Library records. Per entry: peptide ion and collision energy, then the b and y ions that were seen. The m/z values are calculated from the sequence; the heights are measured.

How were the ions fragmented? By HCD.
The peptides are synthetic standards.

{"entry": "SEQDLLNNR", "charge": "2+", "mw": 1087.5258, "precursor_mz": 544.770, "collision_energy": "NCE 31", "MZ": [175.119,217.082,289.162,315.190,345.140,403.205,436.733,460.167,516.289,573.251,629.373,744.400,872.458], "height": [9,52,17,1,12,66,13,20,95,6,59,100,86], "ion": ["y1","b2","y2","y5²⁺","b3","y3","y7²⁺","b4","y4","b5","y5","y6","y7"]}

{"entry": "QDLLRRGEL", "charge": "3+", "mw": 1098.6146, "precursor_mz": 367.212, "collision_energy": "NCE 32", "MZ": [132.102,315.688,372.230,428.772,474.267,484.767,486.285,626.362], "height": [25,38,100,58,6,10,41,3], "ion": ["y1","y5²⁺","y6²⁺","y7²⁺","y4","b8²⁺","y8²⁺","b5"]}

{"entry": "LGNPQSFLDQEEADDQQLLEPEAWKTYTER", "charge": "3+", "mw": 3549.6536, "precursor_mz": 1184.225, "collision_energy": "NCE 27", "MZ": [171.113,175.119,285.156,304.162,382.208,405.209,510.267,527.769,568.273,597.299,640.817,669.320,705.338,744.367,761.880,797.415,818.422,857.452,882.452,946.481,972.479,983.495,1003.995,1054.532,1061.508,1097.027,1100.537,1161.548,1183.574,1226.069,1229.580,1280.627,1290.098,1347.612,1358.622,1404.154,1409.670,1429.659,1477.688,1521.204,1522.754,1544.686,1585.234,1633.760,1635.838,1891.955], "height": [7,12,33,5,7,5,14,5,5,16,100,16,33,19,16,14,9,21,9,12,9,12,9,12,9,19,5,23,5,28,5,91,26,65,5,49,30,5,35,58,40,5,7,19,7,2], "ion": ["b2","y1","b3","y2","b4","y3","b5","y8²⁺","y4","b6","y10²⁺","y5","y11²⁺","b7","y12²⁺","y6","y13²⁺","b8","y14²⁺","y15²⁺","b9","y7","y16²⁺","y8","y17²⁺","y18²⁺","b10","y19²⁺","y9","y20²⁺","b11","y10","y21²⁺","y22²⁺","b12","y23²⁺","y11","b13","y24²⁺","y25²⁺","y12","b14","y26²⁺","y27²⁺","y13","y15"]}

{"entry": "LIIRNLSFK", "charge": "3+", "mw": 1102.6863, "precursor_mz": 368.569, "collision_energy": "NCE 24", "MZ": [147.113,227.175,294.181,381.213,382.724,439.266,495.808,610.404], "height": [8,5,5,4,3,100,56,2], "ion": ["y1","b2","y2","y3","y6²⁺","y7²⁺","y8²⁺","b5"]}